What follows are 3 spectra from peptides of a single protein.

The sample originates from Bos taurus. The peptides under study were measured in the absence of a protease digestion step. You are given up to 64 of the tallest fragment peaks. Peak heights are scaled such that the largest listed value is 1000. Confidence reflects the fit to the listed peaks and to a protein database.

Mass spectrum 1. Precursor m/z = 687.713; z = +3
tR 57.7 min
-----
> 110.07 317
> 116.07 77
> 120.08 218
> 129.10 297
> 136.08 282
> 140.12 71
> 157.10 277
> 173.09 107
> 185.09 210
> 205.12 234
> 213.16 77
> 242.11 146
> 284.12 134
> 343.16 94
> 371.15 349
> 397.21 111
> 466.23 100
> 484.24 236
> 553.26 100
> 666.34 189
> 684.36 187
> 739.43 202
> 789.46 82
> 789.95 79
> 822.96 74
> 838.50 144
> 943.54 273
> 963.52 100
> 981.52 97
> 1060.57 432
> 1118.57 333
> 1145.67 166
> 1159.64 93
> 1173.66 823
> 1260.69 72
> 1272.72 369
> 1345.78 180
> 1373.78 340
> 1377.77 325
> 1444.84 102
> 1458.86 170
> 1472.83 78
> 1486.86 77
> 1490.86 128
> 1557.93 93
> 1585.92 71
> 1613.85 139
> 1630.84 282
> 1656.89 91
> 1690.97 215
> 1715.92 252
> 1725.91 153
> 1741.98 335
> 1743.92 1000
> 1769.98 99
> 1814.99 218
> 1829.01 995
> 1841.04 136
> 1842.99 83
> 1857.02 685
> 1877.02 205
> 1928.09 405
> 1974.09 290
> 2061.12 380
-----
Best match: SPGELSLPSIHPAKSELIVS (0.99)
Annotation: 205.12 -> y2; 943.54 -> y9; 1377.77 -> y13; 1490.86 -> y14; 1690.97 -> y16; 1877.02 -> y18; 1974.09 -> y19; 185.09 -> b2; 242.11 -> b3; 371.15 -> b4; 484.24 -> b5; 684.36 -> b7; 981.52 -> b10; 1118.57 -> b11; 1630.84 -> b16; 1743.92 -> b17; 1857.02 -> b18; 1472.83 -> y14-H2O; 466.23 -> b5-H2O; 553.26 -> b6-H2O; 666.34 -> b7-H2O; 963.52 -> b10-H2O; 1725.91 -> b17-H2O; 157.10 -> a2; 343.16 -> a4; 1715.92 -> a17; 1829.01 -> a18; 2061.12 -> parent; 213.16 -> internal-IV; 284.12 -> internal-PGE; 397.21 -> internal-PGEL; 110.07 -> immonium H

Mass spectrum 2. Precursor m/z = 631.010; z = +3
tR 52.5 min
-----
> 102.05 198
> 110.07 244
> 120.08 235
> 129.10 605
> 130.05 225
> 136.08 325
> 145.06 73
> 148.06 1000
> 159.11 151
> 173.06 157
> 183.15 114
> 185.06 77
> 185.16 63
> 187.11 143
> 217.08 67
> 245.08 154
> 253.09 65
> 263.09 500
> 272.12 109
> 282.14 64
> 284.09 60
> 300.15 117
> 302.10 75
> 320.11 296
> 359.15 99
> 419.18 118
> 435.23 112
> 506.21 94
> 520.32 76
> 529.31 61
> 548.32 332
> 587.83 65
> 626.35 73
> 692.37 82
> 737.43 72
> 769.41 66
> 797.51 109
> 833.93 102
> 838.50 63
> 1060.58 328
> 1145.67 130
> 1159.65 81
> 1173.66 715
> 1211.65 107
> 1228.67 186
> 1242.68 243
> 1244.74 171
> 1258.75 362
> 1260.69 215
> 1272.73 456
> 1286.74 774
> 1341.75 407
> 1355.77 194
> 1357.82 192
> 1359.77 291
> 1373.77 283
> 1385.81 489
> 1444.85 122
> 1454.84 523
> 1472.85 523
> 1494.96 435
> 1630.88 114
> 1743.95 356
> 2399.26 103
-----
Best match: LPSIHPAKSELIVSVGDE (0.98)
Annotation: 148.06 -> y1; 263.09 -> y2; 320.11 -> y3; 419.18 -> y4; 506.21 -> y5; 548.32 -> b5; 1060.58 -> b10; 1173.66 -> b11; 1286.74 -> b12; 1385.81 -> b13; 1472.85 -> b14; 1743.95 -> b17; 130.05 -> y1-H2O; 245.08 -> y2-H2O; 302.10 -> y3-H2O; 1454.84 -> b14-H2O; 183.15 -> a2; 520.32 -> a5; 1145.67 -> a11; 1258.75 -> a12; 1357.82 -> a13; 1444.85 -> a14; 145.06 -> internal-GD-CO; 159.11 -> internal-VS-CO; 173.06 -> internal-GD; 187.11 -> internal-VS; 217.08 -> internal-SE; 272.12 -> internal-VGD; 359.15 -> internal-SVGD; 435.23 -> internal-PSIH; 626.35 -> internal-PAKSEL; 102.05 -> immonium E; 110.07 -> immonium H

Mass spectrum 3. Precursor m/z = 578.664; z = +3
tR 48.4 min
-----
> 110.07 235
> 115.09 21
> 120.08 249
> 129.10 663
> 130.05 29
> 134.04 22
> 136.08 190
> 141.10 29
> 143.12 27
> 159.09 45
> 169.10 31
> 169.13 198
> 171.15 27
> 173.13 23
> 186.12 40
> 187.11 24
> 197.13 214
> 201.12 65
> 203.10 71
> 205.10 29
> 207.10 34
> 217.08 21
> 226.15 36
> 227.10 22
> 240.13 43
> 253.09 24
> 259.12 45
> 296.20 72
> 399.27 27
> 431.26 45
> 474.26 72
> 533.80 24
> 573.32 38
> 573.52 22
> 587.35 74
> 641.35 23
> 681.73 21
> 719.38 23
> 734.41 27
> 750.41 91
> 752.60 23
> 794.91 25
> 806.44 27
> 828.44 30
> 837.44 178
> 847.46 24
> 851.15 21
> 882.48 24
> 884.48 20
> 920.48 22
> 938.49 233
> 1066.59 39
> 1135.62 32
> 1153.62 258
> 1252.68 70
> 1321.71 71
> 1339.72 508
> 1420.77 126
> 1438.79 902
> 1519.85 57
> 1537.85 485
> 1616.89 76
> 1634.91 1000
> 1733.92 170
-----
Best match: VPVVSVSKTSYLLREG (0.99)
Annotation: 474.26 -> y4; 587.35 -> y5; 750.41 -> y6; 837.44 -> y7; 938.49 -> y8; 1066.59 -> y9; 533.80 -> y9²⁺; 1153.62 -> y10; 1252.68 -> y11; 1339.72 -> y12; 1438.79 -> y13; 1537.85 -> y14; 1634.91 -> y15; 197.13 -> b2; 296.20 -> b3; 920.48 -> y8-H2O; 1321.71 -> y12-H2O; 1420.77 -> y13-H2O; 1519.85 -> y14-H2O; 1616.89 -> y15-H2O; 169.13 -> a2; 169.10 -> internal-VS-H2O; 187.11 -> internal-VS; 136.08 -> immonium Y

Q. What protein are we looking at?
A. Mast/stem cell growth factor receptor Kit (KIT, P43481).

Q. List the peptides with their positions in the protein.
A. SPGELSLPSIHPAKSELIVS (30-49), LPSIHPAKSELIVSVGDE (36-53), VPVVSVSKTSYLLREG (211-226).

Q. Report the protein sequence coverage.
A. 40/977 residues (4%).